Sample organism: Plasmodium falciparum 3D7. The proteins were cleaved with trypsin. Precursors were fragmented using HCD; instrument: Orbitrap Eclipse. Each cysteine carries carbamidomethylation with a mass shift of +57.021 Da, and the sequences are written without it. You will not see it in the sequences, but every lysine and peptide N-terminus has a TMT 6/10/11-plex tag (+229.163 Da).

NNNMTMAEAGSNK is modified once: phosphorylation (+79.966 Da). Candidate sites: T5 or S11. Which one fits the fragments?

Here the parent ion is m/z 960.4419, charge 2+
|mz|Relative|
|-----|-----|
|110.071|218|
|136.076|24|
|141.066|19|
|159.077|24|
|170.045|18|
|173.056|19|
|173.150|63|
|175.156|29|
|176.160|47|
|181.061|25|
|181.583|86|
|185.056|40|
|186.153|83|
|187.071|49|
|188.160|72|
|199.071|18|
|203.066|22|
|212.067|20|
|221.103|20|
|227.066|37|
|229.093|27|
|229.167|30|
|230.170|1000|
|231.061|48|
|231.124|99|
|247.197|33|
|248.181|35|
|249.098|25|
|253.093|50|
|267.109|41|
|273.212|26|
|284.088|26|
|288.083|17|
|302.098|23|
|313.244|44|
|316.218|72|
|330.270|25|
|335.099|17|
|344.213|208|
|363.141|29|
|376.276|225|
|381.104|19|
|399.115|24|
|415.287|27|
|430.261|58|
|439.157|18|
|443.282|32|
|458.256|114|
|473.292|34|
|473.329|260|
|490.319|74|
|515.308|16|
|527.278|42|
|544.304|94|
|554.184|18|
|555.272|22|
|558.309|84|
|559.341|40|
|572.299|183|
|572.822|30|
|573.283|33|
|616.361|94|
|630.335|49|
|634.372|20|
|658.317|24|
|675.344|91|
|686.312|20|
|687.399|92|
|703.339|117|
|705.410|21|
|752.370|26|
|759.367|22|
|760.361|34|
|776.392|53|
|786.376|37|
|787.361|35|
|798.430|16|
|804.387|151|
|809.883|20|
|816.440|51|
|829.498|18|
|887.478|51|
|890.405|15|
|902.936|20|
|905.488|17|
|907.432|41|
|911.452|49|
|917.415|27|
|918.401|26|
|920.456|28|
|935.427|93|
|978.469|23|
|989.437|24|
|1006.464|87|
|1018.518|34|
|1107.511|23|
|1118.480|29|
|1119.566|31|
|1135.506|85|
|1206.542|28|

The site is S11, and the peptide is written NNNMTMAEAGS[Phospho]NK. b5 at 804.387, b6 at 935.427 and b7 at 1006.464: consistent with S11, not with T5.

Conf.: 99%
Labelled peaks:
* 230.170 = tag ion
* 316.218 = a1
* 344.213 = b1
* 376.276 = y1
* 430.261 = a2
* 458.256 = b2
* 473.292 = y2-NH3
* 490.319 = y2
* 544.304 = a3
* 555.272 = b3-NH3
* 559.341 = y3-H3PO4
* 572.299 = b3
* 616.361 = y4-H3PO4
* 675.344 = a4
* 686.312 = b4-NH3
* 687.399 = y5-H3PO4
* 703.339 = b4
* 776.392 = a5
* 786.376 = b5-H2O
* 787.361 = b5-NH3
* 804.387 = b5
* 816.440 = y6-H3PO4
* 887.478 = y7-H3PO4
* 907.432 = a6
* 911.452 = parent-H3PO4²⁺
* 917.415 = b6-H2O
* 918.401 = b6-NH3
* 935.427 = b6
* 978.469 = a7
* 989.437 = b7-NH3
* 1006.464 = b7
* 1018.518 = y8-H3PO4
* 1107.511 = a8
* 1118.480 = b8-NH3
* 1119.566 = y9-H3PO4
* 1135.506 = b8
* 1206.542 = b9